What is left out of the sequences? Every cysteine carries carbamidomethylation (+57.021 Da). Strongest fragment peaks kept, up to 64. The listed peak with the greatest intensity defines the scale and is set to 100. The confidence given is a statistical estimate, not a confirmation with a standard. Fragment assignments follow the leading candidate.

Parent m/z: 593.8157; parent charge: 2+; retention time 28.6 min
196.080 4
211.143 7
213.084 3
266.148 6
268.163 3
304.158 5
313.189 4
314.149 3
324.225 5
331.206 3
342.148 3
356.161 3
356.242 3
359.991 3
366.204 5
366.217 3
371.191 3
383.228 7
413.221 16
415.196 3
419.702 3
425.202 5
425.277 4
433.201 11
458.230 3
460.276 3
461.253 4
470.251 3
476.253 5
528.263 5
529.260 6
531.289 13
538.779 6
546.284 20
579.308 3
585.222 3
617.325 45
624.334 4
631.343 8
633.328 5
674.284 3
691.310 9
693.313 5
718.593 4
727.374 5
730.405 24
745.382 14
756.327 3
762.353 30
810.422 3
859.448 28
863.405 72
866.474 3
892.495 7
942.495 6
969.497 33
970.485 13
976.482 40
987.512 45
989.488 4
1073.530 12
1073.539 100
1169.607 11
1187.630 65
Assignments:
- 331.206: y3 +GVR
- 531.289: y5 +AE
- 266.148: y5 2+
- 691.310: y6 +C
- 762.353: y7 +A
- 863.405: y8 +T
- 976.482: y9 +I
- 1073.539: y10 +P
- 211.143: b2 +LP
- 324.225: b3 +I
- 425.277: b4 +T
- 727.374: b7 +ACA
- 674.284: y6-NH3
- 528.263: y10-H2O 2+
- 383.228: internal PITA
Likeliest peptide: LPITACAEGVR
Conf.: high
Elemental formula: C50H87N15O16S
Calculated monoisotopic mass: 1185.6176 Da
Cleavages seen: 8 of 10
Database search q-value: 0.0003
Protein's organism: Caulobacter vibrioides
Order not shown by the fragments: G9-R11

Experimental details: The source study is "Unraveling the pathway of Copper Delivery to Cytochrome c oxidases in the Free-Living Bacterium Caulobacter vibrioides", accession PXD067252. Sample source (organism): Caulobacter vibrioides NA1000. Experimental condition: strain: NA1000; material: whole cells. The protease used was trypsin. Data were collected on timsTOF Pro.